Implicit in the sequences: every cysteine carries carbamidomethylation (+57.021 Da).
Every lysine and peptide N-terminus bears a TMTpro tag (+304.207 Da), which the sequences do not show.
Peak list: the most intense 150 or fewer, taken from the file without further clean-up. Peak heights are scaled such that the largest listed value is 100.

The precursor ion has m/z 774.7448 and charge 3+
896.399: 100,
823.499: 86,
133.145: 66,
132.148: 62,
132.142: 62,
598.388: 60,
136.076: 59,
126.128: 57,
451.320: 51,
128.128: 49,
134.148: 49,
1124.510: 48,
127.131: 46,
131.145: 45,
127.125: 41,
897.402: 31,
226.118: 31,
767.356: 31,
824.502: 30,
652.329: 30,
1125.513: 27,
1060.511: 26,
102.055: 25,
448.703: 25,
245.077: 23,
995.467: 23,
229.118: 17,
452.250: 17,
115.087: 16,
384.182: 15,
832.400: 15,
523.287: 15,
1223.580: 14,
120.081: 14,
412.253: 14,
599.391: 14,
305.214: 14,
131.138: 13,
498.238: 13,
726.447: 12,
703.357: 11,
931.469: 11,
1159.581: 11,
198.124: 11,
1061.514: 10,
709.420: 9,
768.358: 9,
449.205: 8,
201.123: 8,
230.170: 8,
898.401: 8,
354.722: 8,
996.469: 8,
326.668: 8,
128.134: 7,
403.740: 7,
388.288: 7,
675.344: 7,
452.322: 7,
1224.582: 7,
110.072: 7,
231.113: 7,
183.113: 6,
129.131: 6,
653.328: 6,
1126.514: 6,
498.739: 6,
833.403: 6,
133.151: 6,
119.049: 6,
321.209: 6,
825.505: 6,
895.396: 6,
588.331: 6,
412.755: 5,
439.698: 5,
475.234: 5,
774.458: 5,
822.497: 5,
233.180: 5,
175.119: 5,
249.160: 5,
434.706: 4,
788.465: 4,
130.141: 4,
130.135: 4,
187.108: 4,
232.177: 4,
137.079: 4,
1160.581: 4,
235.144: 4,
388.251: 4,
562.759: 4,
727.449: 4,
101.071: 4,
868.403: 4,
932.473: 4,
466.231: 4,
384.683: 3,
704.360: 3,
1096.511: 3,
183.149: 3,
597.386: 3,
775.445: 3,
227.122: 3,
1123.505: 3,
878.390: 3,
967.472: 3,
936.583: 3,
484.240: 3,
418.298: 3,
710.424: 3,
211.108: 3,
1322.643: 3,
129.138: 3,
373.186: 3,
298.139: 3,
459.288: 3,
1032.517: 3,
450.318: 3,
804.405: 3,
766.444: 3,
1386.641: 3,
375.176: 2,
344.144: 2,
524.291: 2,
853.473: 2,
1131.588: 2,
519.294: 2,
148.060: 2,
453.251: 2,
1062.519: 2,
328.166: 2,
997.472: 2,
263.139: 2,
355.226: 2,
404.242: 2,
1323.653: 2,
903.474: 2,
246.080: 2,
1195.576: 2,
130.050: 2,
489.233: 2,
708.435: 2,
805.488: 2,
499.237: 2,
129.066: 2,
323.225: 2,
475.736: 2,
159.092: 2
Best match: M[Oxidation]AEDEVEVYIPQFK
Confidence: confident
Modifications: oxidation on M1
Calculated monoisotopic mass: 2321.2110 Da
Explained intensity: 85%
Bonds covered: 13 of 13
Protein: Plasminogen activator inhibitor 2 (SERPINB2, P05120)
Protein positions: 300-313
Explained peaks: 896.399 b5, 823.499 y4, 133.145 reporter, 132.148 reporter, 132.142 reporter, 598.388 y2, 136.076 immonium Y, 126.128 reporter, 451.320 y1, 128.128 reporter, 134.148 reporter, 1124.510 b7, 127.131 reporter, 131.145 reporter, 127.125 reporter, 897.402 b5 isotope, 226.118 internal PQ, 767.356 b4, 824.502 y4 isotope, 652.329 b3, 1125.513 b7 isotope, 1060.511 b7-64, 102.055 immonium E, 245.077 internal ED, 995.467 b6, 229.118 internal EV, 452.250 b1, 832.400 b5-64, 523.287 b2, 1223.580 b8, 120.081 immonium F, 412.253 y4^2+, 599.391 y2 isotope, 305.214 whole tag, 131.138 reporter, 726.447 y3, 703.357 b4-64, 931.469 b6-64, 1159.581 b8-64, 198.124 internal PQ-28, 1061.514 b7-64 isotope, 709.420 y3-17, 768.358 b4 isotope, 201.123 internal EV-28, 898.401 b5 2nd isotope, 996.469 b6 isotope, 128.134 reporter, 403.740 y4-17^2+, 452.322 y1 isotope, 1224.582 b8 isotope, 129.131 reporter, 653.328 b3 isotope, 1126.514 b7 2nd isotope, 833.403 b5-64 isotope, 133.151 reporter, 825.505 y4 2nd isotope, 588.331 b3-64, 412.755 y4^2+ isotope, 130.141 reporter, 130.135 reporter, 137.079 immonium Y isotope, 1160.581 b8-64 isotope, 235.144 internal VY-28, 727.449 y3 isotope, 101.071 immonium Q, 868.403 a5, 932.473 b6-64 isotope, 704.360 b4-64 isotope, 1096.511 a7, 227.122 internal PQ isotope, 878.390 b5-18, 967.472 a6, 936.583 y5, 710.424 y3-17 isotope, 211.108 internal EV-18, 1322.643 b9-64, 129.138 reporter, 373.186 internal PQF, 459.288 b2-64, 1386.641 b9, 344.144 internal DEV, 524.291 b2 isotope, 453.251 b1 isotope, 1062.519 b7-64 2nd isotope, 997.472 b6 2nd isotope, 263.139 internal VY, 404.242 y4-17^2+ isotope, 1323.653 b9-64 isotope, 246.080 internal ED isotope, 1195.576 a8, 708.435 y3-18, 805.488 y4-18

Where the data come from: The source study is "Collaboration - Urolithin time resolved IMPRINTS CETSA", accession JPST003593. Sample species: Homo sapiens. Proteins were proteolysed with trypsin. These are HCD spectra acquired on Q Exactive.